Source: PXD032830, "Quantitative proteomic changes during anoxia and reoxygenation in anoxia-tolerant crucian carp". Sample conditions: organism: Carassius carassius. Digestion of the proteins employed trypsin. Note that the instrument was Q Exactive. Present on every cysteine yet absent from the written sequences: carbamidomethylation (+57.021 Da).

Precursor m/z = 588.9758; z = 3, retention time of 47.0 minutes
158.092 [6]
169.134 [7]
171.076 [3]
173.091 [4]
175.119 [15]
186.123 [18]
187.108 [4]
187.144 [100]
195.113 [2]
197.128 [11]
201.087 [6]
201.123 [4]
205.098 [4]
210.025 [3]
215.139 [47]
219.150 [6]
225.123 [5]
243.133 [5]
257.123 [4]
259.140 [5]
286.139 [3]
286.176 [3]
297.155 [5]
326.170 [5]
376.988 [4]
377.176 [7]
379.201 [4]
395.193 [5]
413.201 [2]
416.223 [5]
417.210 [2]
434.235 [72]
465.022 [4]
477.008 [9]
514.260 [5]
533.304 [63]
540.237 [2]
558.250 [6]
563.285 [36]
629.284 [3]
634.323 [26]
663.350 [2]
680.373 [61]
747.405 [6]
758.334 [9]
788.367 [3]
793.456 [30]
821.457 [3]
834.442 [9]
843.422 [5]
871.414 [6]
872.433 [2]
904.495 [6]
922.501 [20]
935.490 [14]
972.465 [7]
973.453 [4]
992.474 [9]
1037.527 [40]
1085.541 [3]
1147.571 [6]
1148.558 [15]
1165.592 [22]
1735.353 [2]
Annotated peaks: {"y1 +R": 175.119, "y4 +GTT": 434.235, "y5 +V": 533.304, "y6 +F": 680.373, "y7 +L": 793.456, "y8 +E": 922.501, "y9 +D": 1037.527, "y10 +Q": 1165.592, "b2 +TL": 215.139, "b3 +A": 286.176, "b8": 843.422, "b9 +E": 972.465, "b10 +L": 1085.541, "y1-NH3": 158.092, "y2-NH3": 259.140, "y4-H2O": 416.223, "y4-NH3": 417.210, "y6-NH3": 663.350, "y8-H2O": 904.495, "y10-H2O": 1147.571, "y10-NH3": 1148.558, "b2-H2O": 197.128, "a2": 187.144, "internal-AE-CO": 173.091, "internal-GK": 186.123, "internal-AE": 201.087}
Proposed peptide: TLAEGKQDELFVGTTR
Confidence: confident
Competing matches: nothing close
PTMs: none; Theoretical neutral mass: 1763.9054 Da; Bonds covered: 10 of 15; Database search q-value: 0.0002
Probable co-eluting peptide: EITSLAPSTMK, 2+, precursor 589.31. Ions: b2 243.133, y3 379.201, y5 563.285, y6 634.323, y7 747.405, y8 834.442, y9 935.490